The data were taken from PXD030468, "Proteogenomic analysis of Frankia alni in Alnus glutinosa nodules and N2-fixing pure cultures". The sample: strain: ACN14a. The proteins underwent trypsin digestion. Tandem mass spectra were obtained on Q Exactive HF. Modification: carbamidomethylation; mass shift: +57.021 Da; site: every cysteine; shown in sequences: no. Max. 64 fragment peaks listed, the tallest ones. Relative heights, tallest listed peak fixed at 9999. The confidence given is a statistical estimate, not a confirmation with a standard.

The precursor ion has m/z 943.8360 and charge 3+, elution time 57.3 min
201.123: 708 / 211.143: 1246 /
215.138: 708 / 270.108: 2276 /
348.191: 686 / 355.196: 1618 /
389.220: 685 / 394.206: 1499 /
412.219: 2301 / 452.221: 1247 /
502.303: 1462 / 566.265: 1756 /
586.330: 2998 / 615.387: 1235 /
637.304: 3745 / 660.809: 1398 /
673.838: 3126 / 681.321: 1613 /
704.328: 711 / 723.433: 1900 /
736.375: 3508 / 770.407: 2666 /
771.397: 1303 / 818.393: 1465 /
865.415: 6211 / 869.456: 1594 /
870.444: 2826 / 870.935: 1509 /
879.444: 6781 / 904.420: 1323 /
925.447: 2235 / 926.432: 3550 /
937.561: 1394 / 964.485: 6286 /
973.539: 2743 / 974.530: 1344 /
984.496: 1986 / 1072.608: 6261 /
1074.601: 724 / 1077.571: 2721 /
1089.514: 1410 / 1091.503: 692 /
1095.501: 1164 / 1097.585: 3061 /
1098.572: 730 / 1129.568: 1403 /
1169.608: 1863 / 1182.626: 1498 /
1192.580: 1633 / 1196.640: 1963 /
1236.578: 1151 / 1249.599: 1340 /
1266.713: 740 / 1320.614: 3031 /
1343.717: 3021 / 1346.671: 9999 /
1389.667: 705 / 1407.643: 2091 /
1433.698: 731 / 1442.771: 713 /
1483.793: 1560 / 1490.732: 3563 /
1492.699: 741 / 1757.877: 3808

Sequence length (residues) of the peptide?
Residue count: 27.

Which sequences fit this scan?
M(+15.99)KLILTQEVPGLGSPGDIVEVANGYGR (prob. 0.99)

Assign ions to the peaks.
y4: 452.221
y5 +N: 566.265
y6 +A: 637.304
y7 +V: 736.375
y8 +E: 865.415
y9 +V: 964.485
y10 +I: 1077.571
y11 +D: 1192.580
y12 +G: 1249.599
y13 +P: 1346.671
y13++: 673.838
y14 +S: 1433.698
y15 +G: 1490.732
y18 +PGL: 1757.877
y18++: 879.444
b3 +M(+15.99)KL: 389.220
b4 +I: 502.303
b5 +L: 615.387
b8 +TQE: 973.539
b9 +V: 1072.608
b14: 1483.793
y18-H2O++: 870.444
y18-NH3++: 870.935
y20-H2O++: 984.496
b19-NH3++: 974.530
internal LT: 215.138
internal PGD: 270.108
internal LGSP: 355.196
internal PGLGS: 412.219

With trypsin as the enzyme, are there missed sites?
1 missed: after K2.

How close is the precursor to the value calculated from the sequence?
Theoretical m/z = 943.8320, thus error = +4.2 ppm.

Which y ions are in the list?
y4, y5, y6, y7, y8, y9, y10, y11, y12, y13, y14, y15 and y18.